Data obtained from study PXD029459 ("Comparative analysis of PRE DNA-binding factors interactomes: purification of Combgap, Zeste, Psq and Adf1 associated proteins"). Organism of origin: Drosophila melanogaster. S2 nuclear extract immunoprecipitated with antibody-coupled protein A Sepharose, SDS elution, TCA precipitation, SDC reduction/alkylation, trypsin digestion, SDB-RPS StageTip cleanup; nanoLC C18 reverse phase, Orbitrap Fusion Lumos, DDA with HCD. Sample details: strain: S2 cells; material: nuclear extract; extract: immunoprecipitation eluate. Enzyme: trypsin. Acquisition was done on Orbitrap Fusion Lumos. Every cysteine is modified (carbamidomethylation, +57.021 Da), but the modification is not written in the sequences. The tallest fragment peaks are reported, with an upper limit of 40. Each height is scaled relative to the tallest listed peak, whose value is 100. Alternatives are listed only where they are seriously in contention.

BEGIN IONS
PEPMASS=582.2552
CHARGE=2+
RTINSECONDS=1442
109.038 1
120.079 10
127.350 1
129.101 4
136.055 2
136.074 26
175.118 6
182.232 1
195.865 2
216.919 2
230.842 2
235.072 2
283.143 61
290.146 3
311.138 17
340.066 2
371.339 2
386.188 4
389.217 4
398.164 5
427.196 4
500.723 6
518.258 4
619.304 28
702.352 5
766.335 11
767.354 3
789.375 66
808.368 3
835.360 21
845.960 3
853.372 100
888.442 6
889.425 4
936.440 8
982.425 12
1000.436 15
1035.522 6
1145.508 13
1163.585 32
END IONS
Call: YYAM(ox)DTIDR
Chance of being right: 0.98
Formula: C50H74N12O18S | Calculated mass: 1162.4965 Da | Mass error: -0.5 ppm | Share of listed intensity explained: 24% | Bonds covered: 5 of 8 | Protein's organism: Drosophila melanogaster | Neutral mass: 1162.496 Da
Interpreted peaks:
mz,ion
136.07,Y immonium
175.12,y_1
290.15,y_2
398.16,b_3
500.72,y_8²⁺
619.30,y_5
766.34,y_6
936.44,y_8-CH4SO
982.43,y_8-H2O
1000.44,y_8